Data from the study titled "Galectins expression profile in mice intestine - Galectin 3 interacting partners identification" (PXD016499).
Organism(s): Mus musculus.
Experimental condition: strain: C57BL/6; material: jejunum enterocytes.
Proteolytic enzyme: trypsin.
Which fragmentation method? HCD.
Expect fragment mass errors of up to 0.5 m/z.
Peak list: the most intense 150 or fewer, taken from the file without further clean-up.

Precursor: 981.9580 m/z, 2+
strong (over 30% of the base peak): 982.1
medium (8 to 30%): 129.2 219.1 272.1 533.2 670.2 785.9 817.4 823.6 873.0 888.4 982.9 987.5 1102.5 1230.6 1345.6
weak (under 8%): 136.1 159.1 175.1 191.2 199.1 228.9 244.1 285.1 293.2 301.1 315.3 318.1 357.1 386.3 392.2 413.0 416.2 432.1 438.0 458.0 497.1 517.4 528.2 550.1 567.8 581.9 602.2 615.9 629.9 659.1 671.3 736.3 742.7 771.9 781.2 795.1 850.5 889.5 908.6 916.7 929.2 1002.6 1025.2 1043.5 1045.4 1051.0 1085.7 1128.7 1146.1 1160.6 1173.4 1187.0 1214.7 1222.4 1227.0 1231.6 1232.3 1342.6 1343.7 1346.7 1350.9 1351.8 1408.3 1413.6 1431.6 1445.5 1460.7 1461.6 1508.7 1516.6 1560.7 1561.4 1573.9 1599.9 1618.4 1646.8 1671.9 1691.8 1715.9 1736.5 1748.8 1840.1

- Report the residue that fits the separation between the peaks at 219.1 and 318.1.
  The spacing comes out at 99.0. That corresponds to valine (V), residue mass 99.1.

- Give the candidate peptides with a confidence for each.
  * FAVGQDDGADVAFHFNPR - very strong, 99%

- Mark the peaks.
  175.1 y1, 191.2 a2, 219.1 b2, 272.1 y2, 318.1 b3, 357.1 b4-18, 386.3 y3, 533.2 y4, 615.9 y11^2+, 670.2 y5, 671.3 y5 isotope, 785.9 y14-18^2+, 795.1 y14^2+, 817.4 y6, 823.6 y15^2+, 873.0 y16^2+, 888.4 y7, 889.5 y7 isotope, 908.6 y17^2+, 987.5 y8, 1102.5 y9, 1230.6 y11, 1231.6 y11 isotope, 1345.6 y12, 1346.7 y12 isotope, 1413.6 b14-17, 1460.7 y13, 1461.6 y13 isotope, 1560.7 b15-17, 1691.8 b16

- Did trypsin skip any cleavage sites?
  No site was missed.